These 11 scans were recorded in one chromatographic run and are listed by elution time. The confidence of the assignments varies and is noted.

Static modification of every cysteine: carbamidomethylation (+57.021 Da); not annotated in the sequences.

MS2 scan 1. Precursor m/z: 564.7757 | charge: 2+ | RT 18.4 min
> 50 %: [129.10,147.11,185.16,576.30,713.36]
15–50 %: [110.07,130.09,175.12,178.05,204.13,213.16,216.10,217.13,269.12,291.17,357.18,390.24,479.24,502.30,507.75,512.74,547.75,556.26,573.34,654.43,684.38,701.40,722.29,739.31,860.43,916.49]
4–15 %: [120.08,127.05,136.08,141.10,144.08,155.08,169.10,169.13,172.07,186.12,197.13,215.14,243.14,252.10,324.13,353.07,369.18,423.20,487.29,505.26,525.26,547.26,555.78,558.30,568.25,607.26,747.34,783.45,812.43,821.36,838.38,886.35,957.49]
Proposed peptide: NGPFHADVSGK 99%
Matched intensity: 58% | Bonds covered: 10 of 10 | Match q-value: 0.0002
Ions assigned: 129.10 (y1-18); 713.36 (y7); 147.11 (y1); 576.30 (y6); 507.75 (y10^2+); 291.17 (y3); 204.13 (y2); 110.07 (immonium H); 860.43 (y8); 390.24 (y4); 479.24 (y9^2+); 556.26 (p-17^2+); 130.09 (y1-17); 357.18 (y7^2+); 269.12 (b3); 739.31 (b7); 722.29 (b7-17); 505.26 (y5); 172.07 (b2); 186.12 (y2-18); 252.10 (b3-17); 155.08 (internal GP); 957.49 (y9); 568.25 (internal PFHAD); 838.38 (b8); 144.08 (a2); 324.13 (internal HAD); 423.20 (internal HADV); 607.26 (b6-17); 821.36 (b8-17); 120.08 (immonium F)

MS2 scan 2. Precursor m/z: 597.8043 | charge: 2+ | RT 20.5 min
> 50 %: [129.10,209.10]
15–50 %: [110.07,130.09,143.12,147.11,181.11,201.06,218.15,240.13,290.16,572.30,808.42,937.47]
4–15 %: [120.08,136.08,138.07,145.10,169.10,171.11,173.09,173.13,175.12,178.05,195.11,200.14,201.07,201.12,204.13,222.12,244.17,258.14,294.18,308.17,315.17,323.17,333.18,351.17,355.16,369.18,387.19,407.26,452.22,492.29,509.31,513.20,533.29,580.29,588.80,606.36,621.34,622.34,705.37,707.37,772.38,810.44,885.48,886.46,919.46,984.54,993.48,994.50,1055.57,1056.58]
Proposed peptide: EKETGNELFK 99%
Matched intensity: 40% | Bonds covered: 7 of 9 | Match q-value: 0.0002
Ions assigned: 129.10 (y1-18); 240.13 (b2-18); 147.11 (y1); 937.47 (y8); 808.42 (y7); 130.09 (y1-17); 294.18 (y2); 120.08 (immonium F); 707.37 (y6); 588.80 (p-18^2+); 919.46 (y8-18); 369.18 (b3-18); 258.14 (b2); 387.19 (b3); 533.29 (y9^2+); 407.26 (y3)
Probable co-eluting peptide: HAVLAEPAADAK (2+), giving 209.10 (b2); 218.15 (y2); 308.17 (b3); 333.18 (y3); 492.29 (b5); 572.30 (y6); 621.34 (b6); 772.38 (y8); 984.54 (y10)

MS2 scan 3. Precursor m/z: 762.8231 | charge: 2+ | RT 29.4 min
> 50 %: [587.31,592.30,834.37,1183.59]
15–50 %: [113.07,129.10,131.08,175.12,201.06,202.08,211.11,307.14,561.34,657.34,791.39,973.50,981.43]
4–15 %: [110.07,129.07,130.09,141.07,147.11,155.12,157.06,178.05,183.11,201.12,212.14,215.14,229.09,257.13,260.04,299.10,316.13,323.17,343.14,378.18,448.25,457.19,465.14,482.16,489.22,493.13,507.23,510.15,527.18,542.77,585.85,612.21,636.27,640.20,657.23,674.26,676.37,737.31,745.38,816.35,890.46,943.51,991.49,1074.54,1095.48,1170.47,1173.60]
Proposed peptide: SNNNNFPTEEACK 99%
Matched intensity: 32% | Bonds covered: 11 of 12 | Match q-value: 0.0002
Ions assigned: 834.37 (y7); 981.43 (y8); 307.14 (y2); 129.10 (y1-18); 202.08 (b2); 378.18 (y3); 507.23 (y4); 147.11 (y1); 527.18 (b5-17); 737.31 (y6); 636.27 (y5); 816.35 (y7-18); 1095.48 (y9); 457.19 (internal PTEE); 299.10 (b3-17); 130.09 (y1-17); 316.13 (b3); 674.26 (b6-17); 343.14 (internal NNN); 489.22 (y4-18)

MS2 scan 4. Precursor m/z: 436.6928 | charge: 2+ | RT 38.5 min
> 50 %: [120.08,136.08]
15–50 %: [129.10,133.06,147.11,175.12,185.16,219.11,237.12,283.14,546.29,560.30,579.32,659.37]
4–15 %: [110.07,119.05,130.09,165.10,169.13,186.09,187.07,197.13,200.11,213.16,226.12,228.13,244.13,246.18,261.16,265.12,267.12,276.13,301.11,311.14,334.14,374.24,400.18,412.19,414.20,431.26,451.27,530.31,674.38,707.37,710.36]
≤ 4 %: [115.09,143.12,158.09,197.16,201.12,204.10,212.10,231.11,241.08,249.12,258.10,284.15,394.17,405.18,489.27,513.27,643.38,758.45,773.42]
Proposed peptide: TYFQEAN 80%
Ions assigned: 136.08 (immonium Y); 120.08 (immonium F); 133.06 (y1); 237.12 (a2); 265.12 (b2); 187.07 (y2-17); 412.19 (b3); 186.09 (y2-18); 405.18 (internal FQE); 204.10 (y2); 394.17 (b3-18)
Probable co-eluting peptide: YFADLNK (2+), giving 147.11 (y1); 261.16 (y2); 311.14 (b2); 374.24 (y3); 489.27 (y4); 560.30 (y5); 707.37 (y6)

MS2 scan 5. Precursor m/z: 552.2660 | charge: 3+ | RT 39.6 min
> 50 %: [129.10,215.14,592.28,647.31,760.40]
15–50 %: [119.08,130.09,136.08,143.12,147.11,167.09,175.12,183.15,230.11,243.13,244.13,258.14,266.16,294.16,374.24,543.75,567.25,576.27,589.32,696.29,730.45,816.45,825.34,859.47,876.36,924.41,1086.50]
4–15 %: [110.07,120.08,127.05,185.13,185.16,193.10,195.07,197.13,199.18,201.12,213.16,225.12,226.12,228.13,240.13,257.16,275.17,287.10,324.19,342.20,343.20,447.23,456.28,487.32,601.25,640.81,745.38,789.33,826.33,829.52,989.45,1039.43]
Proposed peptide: TQLEPPISSTHCER 99%
Matched intensity: 22% | Bonds covered: 9 of 13 | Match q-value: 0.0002
Ions assigned: 592.28 (y10^2+); 230.11 (b2); 876.36 (y7); 543.75 (y9^2+); 1086.50 (y9); 175.12 (y1); 110.07 (immonium H); 343.20 (b3); 789.33 (y6); 989.45 (y8); 601.25 (y4)

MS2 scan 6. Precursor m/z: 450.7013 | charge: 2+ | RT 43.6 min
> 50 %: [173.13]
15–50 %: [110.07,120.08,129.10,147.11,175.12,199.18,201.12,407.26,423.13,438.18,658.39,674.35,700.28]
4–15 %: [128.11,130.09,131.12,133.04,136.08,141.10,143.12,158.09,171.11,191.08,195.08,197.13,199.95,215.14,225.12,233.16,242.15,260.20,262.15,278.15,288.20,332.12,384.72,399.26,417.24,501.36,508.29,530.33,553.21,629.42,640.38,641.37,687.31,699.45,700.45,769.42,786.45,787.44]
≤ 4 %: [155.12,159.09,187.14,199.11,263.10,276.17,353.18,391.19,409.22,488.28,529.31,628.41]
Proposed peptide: TVFDCMK 99%
Matched intensity: 40% | Bonds covered: 5 of 6 | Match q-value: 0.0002
Ions assigned: 173.13 (a2); 700.28 (y5); 129.10 (y1-18); 147.11 (y1); 423.13 (internal FDC); 120.08 (immonium F); 438.18 (y3); 201.12 (b2); 553.21 (y4); 133.04 (immonium C(cam)); 130.09 (y1-17); 278.15 (y2)

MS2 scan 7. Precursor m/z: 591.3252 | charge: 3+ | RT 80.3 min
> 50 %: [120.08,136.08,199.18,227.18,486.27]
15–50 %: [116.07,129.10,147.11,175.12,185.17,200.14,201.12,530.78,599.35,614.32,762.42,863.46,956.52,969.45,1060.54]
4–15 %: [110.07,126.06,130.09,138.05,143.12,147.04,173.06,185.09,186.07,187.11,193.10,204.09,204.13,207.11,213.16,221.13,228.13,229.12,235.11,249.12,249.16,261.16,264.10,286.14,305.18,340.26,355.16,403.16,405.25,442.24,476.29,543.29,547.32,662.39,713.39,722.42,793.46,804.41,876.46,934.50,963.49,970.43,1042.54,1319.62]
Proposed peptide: LLLIDGSPSYVATHTGK 99%
Matched intensity: 47% | Bonds covered: 12 of 16 | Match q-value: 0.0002
Ions assigned: 136.08 (immonium Y); 199.18 (a2); 227.18 (b2); 1060.54 (y10); 129.10 (y1-18); 530.78 (y10^2+); 614.32 (y6); 147.11 (y1); 201.12 (internal ID-28); 110.07 (immonium H); 130.09 (y1-17); 229.12 (internal ID); 1319.62 (y13); 876.46 (y8); 340.26 (b3); 963.49 (y9); 442.24 (y4); 543.29 (y5); 204.13 (y2); 305.18 (y3); 187.11 (y2-17); 185.09 (internal SP); 1042.54 (y10-18)
Probable co-eluting peptide: GDFTYLPVDR (2+), giving 173.06 (b2); 175.12 (y1); 486.27 (y4); 599.35 (y5); 762.42 (y6); 863.46 (y7)

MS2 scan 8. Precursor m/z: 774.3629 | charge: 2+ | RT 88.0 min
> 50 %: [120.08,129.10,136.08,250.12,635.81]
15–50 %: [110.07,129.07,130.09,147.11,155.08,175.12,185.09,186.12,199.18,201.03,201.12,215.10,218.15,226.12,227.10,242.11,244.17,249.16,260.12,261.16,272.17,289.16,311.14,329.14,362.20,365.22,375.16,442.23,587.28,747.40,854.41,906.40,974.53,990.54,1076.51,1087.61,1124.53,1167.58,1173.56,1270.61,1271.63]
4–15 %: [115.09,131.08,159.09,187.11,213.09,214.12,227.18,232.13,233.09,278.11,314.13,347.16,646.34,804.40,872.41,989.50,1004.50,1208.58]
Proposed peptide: NYPPGFSYQEFAK 99%
Matched intensity: 44% | Bonds covered: 7 of 12 | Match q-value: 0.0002
Ions assigned: 635.81 (y11^2+); 136.08 (immonium Y); 129.10 (y1-18); 120.08 (immonium F); 250.12 (a2); 587.28 (y10^2+); 1173.56 (y10); 147.11 (y1); 1076.51 (y9); 130.09 (y1-17); 854.41 (y7-18); 1270.61 (y11); 375.16 (b3); 218.15 (y2); 201.12 (y2-17); 365.22 (y3); 872.41 (y7); 278.11 (b2)

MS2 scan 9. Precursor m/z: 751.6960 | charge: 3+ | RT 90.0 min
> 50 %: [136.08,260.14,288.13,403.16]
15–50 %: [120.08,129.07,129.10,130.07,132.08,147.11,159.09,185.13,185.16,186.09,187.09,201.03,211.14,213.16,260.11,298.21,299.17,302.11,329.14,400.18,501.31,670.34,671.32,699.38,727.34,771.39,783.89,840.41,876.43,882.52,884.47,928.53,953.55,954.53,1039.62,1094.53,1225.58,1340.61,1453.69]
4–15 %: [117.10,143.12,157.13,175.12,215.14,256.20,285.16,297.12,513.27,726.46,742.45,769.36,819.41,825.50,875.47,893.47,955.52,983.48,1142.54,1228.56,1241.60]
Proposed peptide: TWDVNAILDMNSGHTHNTVK 99%
Matched intensity: 43% | Bonds covered: 11 of 19 | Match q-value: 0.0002
Ions assigned: 260.14 (a2); 403.16 (b3); 288.13 (b2); 400.18 (internal DVNA); 876.43 (y16^2+); 129.10 (y1-18); 1453.69 (y13); 1340.61 (y12); 299.17 (internal NAI); 147.11 (y1); 329.14 (internal DVN); 727.34 (y13^2+); 1094.53 (y10); 1225.58 (y11); 699.38 (y6); 159.09 (immonium W); 298.21 (internal AIL); 783.89 (y14^2+); 983.48 (y18^2+); 819.41 (y15^2+); 285.16 (internal VNA)

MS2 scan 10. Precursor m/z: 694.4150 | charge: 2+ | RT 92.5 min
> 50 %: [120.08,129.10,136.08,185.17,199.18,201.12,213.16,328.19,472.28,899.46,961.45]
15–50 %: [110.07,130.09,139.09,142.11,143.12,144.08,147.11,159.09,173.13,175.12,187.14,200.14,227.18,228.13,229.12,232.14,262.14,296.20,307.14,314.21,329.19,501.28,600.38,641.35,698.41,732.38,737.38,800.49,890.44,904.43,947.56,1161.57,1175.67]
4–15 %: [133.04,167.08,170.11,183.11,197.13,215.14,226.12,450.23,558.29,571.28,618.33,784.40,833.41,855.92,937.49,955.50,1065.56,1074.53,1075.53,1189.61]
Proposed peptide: VLDLFTVKPIDK 99%
Matched intensity: 33% | Bonds covered: 8 of 11 | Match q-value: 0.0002
Ions assigned: 129.10 (y1-18); 185.17 (a2); 120.08 (immonium F); 472.28 (y4); 328.19 (b3); 213.16 (b2); 147.11 (y1); 947.56 (y8); 800.49 (y7); 130.09 (y1-17); 600.38 (y5); 1175.67 (y10); 262.14 (y2)

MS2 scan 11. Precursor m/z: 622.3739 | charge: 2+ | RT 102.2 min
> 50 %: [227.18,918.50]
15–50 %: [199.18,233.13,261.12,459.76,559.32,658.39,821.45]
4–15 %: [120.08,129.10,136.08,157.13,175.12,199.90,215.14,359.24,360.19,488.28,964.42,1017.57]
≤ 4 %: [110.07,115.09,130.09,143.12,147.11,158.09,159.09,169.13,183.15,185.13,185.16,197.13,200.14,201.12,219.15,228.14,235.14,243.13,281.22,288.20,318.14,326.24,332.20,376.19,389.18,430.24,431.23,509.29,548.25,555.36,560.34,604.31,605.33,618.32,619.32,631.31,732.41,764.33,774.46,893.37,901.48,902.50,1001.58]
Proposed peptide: LLVPYVAEAIR 99%
Matched intensity: 80% | Bonds covered: 9 of 10 | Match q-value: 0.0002
Ions assigned: 918.50 (y8); 227.18 (b2); 199.18 (a2); 658.39 (y6); 233.13 (internal PY-28); 821.45 (y7); 559.32 (y5); 261.12 (internal PY); 459.76 (y8^2+); 175.12 (y1); 1017.57 (y9); 136.08 (immonium Y); 360.19 (internal VPY); 359.24 (y3); 488.28 (y4); 157.13 (internal AI-28); 631.31 (internal PYVAEA); 197.13 (internal VP); 185.13 (internal AI); 901.48 (y8-17); 326.24 (b3); 431.23 (internal PYVA); 169.13 (internal VP-28); 288.20 (y2); 158.09 (y1-17); 509.29 (y9^2+)

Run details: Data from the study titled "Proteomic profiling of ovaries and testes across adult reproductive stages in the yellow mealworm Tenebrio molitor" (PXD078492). Species of origin: Tenebrio molitor. Gonad proteins digested to peptides; EASY-nLC 1200 with C18 trap and 15 cm analytical column, 120-min gradient, Q Exactive HF, data-dependent acquisition. Sample details: material: ovary; time: 1 days post-eclosion. Digestion was done with trypsin. Tandem mass spectra were obtained on Q Exactive HF by means of HCD fragmentation.